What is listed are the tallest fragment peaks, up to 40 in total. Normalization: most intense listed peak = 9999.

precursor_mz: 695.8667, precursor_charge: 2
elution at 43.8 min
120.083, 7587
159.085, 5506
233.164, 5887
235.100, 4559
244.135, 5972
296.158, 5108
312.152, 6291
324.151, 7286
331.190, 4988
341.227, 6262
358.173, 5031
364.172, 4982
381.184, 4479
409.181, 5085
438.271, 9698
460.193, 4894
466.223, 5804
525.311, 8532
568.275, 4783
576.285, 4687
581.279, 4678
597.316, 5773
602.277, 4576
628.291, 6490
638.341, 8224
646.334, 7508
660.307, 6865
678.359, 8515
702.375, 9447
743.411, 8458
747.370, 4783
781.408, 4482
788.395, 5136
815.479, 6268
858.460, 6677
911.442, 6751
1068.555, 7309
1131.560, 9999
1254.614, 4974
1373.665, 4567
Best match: FLDEALTYPPPK (confidence 0.55); else something else (confidence 0.45)
Peak annotations:
m/z 120.083: Imm-F
m/z 233.164: a2
m/z 358.173: b3-H2O
m/z 438.271: y4
m/z 702.375: y6
m/z 815.479: y7

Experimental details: The peptides come from proteins digested with trypsin. Instrument: TripleTOF 5600.